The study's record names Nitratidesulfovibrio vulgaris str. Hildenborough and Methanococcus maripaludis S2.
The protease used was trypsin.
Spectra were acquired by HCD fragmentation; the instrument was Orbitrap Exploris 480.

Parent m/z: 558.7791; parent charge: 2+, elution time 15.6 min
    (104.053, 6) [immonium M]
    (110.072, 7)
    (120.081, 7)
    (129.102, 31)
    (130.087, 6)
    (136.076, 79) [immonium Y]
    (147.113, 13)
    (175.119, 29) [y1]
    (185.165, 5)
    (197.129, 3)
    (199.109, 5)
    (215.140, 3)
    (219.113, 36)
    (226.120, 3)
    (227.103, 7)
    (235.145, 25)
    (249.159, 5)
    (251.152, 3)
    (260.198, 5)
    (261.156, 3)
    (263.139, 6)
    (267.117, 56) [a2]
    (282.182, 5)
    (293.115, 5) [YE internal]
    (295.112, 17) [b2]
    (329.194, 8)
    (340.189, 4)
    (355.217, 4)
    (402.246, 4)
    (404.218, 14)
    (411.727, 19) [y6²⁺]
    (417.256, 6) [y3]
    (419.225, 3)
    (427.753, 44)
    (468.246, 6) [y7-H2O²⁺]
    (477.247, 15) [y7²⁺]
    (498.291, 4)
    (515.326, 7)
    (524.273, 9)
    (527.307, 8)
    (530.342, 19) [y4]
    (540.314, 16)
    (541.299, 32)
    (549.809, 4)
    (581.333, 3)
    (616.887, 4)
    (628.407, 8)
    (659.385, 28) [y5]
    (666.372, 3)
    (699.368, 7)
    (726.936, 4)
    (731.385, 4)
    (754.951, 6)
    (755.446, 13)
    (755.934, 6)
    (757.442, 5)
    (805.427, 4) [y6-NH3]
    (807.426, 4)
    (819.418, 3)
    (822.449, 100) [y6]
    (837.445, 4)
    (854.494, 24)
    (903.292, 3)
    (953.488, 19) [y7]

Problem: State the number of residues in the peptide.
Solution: Residue count: 8.

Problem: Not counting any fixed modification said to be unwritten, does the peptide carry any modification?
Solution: The answer is no.

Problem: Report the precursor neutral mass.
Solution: The expression (m/z − 1.00728) × 2 evaluates to 1115.544 Da.

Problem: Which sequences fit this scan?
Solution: YMYELNKR (confidence 0.99)

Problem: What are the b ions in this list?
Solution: b2.

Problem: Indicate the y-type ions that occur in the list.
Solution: y1, y3, y4, y5, y6 and y7.